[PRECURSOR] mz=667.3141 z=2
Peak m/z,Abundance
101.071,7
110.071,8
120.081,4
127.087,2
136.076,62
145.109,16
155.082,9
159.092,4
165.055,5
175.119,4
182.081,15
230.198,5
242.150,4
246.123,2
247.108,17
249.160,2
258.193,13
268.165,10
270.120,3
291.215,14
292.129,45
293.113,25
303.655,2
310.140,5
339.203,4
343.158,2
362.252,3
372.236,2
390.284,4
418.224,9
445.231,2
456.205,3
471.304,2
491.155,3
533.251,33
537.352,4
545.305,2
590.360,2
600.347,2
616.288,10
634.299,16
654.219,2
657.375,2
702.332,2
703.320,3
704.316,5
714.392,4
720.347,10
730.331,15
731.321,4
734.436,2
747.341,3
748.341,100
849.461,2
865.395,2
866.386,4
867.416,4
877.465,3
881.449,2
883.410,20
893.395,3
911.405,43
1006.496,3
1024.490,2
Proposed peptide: (itraq4)-IC(cam)DTNYIQY, 99%
Elemental formula: C56[13C]3H88N13[15N]O19S
Share of listed intensity explained: 75%
Bond coverage: 8 of 8
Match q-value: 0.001
Organism: Mus musculus
Neutral mass: 1332.614 Da
Specificity: one end was not made by the enzyme
Order not fixed by the main ion series: none
Fragment ions:
- 101.071: Q immonium
- 136.076: Y immonium
- 145.109: tag ion
- 182.081: y1
- 230.198: a1
- 242.150: int IQ
- 258.193: b1
- 292.129: y2-H2O
- 293.113: y2-NH3
- 310.140: y2
- 418.224: b2
- 491.155: int C(cam)DTN
- 533.251: b3
- 616.288: b4-H2O
- 634.299: b4
- 720.347: a5
- 730.331: b5-H2O
- 731.321: b5-NH3
- 748.341: b5
- 883.410: a6
- 893.395: b6-H2O
- 911.405: b6
- 1024.490: b7

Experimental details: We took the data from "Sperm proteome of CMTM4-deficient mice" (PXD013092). Sample: Mus musculus. Sample conditions: material: sperm; itraq mix: Cmtm4 knockout and wild type. Enzyme: trypsin. Instrument used: Q Exactive.